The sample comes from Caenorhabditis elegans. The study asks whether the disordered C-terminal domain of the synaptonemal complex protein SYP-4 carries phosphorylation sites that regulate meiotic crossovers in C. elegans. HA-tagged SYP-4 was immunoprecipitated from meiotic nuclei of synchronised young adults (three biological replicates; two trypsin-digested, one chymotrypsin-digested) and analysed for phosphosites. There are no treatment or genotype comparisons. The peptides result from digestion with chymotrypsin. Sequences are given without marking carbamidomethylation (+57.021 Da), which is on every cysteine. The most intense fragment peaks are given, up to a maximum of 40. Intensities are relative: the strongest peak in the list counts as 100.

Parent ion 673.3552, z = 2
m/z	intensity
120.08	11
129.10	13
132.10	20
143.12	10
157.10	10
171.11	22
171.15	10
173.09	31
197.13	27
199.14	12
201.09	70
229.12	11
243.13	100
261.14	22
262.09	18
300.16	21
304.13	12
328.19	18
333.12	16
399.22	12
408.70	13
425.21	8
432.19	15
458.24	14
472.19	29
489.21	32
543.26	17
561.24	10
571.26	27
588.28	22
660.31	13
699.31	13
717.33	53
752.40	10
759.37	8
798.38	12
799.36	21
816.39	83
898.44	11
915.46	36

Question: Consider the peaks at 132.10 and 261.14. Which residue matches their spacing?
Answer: Delta = 129.04; match: glutamate (E) (residue mass 129.04).

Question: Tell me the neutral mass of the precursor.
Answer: The value is 1344.696 Da, the product of (m/z − 1.00728) and 2.

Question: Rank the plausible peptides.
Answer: GVM[+15.9949]NAVEVVVAEL - 99%

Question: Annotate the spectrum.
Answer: 243.13 = y2-H2O; 816.39 = b8; 201.09 = internal AE; 717.33 = b7; 915.46 = b9; 489.21 = b5; 173.09 = internal AE-CO; 472.19 = b5-NH3; 571.26 = b6-NH3; 588.28 = b6; 261.14 = y2; 171.11 = internal AV; 300.16 = internal AVE; 799.36 = b8-NH3; 132.10 = y1; 328.19 = internal VEV; 262.09 = internal M[+15.9949]N; 333.12 = internal M[+15.9949]NA; 432.19 = internal VM[+15.9949]NA; 699.31 = b7-H2O; 129.10 = a2; 798.38 = b8-H2O; 199.14 = internal VV; 399.22 = internal AVEV; 304.13 = b3; 898.44 = b9-NH3; 229.12 = internal VE; 157.10 = b2; 171.15 = internal VV-CO; 143.12 = internal AV-CO; 752.40 = b8-CH4SO; 425.21 = b5-CH4SO

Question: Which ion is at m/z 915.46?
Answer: Ion b9 is the peak at m/z 915.46: the first 9 residues (GVMNAVEVV), charge 1+.

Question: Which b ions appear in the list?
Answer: b2, b3, b5, b6, b7, b8 and b9.

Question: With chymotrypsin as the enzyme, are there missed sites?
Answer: Count: 0.

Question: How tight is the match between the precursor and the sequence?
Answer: Referenced to the computed m/z of 673.3552, the error is 0.0 ppm.